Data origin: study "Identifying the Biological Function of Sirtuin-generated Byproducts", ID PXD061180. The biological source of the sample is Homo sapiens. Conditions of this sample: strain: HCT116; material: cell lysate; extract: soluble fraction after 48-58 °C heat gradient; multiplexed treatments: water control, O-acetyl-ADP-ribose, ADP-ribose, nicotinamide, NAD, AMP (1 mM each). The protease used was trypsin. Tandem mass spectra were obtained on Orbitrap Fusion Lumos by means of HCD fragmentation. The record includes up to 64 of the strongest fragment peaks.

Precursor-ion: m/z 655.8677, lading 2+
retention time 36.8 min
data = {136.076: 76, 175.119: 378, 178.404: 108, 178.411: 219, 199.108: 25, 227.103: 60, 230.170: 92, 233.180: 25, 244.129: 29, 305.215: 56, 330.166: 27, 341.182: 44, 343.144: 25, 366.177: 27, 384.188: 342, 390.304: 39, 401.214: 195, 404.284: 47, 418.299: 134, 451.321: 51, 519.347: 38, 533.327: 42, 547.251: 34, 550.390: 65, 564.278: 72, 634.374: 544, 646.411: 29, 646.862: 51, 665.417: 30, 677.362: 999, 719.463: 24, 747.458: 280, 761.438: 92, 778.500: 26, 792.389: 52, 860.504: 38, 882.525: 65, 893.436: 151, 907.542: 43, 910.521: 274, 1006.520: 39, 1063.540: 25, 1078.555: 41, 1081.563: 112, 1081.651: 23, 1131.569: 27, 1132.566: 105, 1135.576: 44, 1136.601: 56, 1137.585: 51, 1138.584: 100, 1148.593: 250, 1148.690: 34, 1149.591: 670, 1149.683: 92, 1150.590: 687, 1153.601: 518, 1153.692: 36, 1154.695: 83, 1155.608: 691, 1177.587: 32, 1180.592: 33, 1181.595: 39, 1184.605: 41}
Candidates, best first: {"(tmtpro)-LTDLYPER": "confident"}
PTMs: a TMTpro tag on the N-terminus | Chemical formula: C53[13C]7H96N12[15N]2O18 | Bonds covered: 6 of 7 | Species: Homo sapiens | Measured neutral mass: 1309.721 Da | Residues the ladder does not order: P6-E7
Assigned peaks:
136.08,imm(Y)
175.12,y1
199.11,PE-CO internal
227.10,PE internal
305.22,intact tag
330.17,TDL internal
384.19,y3-NH3
390.30,a1
401.21,y3
418.30,b1
519.35,b2
547.25,y4-NH3
564.28,y4
634.37,b3
646.86,p-H2O++
677.36,y5
719.46,a4
747.46,b4
792.39,y6
882.53,a5
893.44,y7
910.52,b5